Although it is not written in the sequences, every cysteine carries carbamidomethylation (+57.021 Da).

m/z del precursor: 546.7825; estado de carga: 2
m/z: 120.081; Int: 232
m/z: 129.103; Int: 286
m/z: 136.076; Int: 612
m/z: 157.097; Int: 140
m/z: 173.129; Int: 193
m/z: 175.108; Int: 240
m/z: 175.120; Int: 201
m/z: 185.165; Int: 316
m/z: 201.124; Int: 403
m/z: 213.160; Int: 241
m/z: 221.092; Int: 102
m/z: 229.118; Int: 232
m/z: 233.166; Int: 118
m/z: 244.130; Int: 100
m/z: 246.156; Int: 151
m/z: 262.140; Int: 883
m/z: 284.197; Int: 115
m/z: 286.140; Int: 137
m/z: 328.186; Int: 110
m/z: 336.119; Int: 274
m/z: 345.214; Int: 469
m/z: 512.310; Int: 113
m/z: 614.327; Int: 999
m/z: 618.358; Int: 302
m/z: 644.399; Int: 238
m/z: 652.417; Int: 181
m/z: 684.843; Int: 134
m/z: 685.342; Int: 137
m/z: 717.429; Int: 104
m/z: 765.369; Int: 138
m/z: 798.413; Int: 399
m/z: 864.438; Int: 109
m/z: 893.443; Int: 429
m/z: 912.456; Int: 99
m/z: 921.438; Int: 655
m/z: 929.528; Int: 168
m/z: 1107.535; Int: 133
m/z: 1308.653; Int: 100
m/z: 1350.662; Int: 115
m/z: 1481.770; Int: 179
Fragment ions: 120.08 -> F immonium | 129.10 -> y1-H2O+ | 201.12 -> a2+ | 229.12 -> b2+ | 244.13 -> y2-H2O+ | 262.14 -> y2+ | 864.44 -> y8+
ID: VEIGGFEVDK - very low

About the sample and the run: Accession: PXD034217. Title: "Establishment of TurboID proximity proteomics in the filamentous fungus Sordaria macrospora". The sample under study is from Sordaria macrospora. Digestion enzyme: trypsin. Acquired on Q Exactive HF. The software merged each recognised isotope cluster into one peak at charge 1.